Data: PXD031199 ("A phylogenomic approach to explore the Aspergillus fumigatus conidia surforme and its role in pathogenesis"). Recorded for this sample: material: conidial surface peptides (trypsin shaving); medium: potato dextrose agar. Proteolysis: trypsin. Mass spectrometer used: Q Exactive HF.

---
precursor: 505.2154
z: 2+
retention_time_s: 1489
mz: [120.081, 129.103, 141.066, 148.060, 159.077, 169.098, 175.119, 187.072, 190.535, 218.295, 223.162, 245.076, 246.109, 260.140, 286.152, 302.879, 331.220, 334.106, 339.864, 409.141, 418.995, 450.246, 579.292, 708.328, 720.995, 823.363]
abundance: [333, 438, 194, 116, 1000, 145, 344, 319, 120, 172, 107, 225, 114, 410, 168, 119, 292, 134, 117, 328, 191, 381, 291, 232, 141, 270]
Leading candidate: DADEEFQR (prob. 0.99)
Formula: C41H60N12O18
Matched intensity: 53%
Backbone bonds with an ion: 5 of 7
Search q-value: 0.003
From protein: SnoaL-like domain-containing protein (NFIA_106720, A1CX32)
Neutral mass: 1008.416 Da
Cleavage: one end was not made by the enzyme
Residues whose order the peaks leave open: D1-A2, F6-Q7
Peak annotations:
175.119: y1
450.246: y3
579.292: y4
708.328: y5
823.363: y6
187.072: b2
286.152: y2-NH3
159.077: a2
245.076: int DE
120.081: Imm-F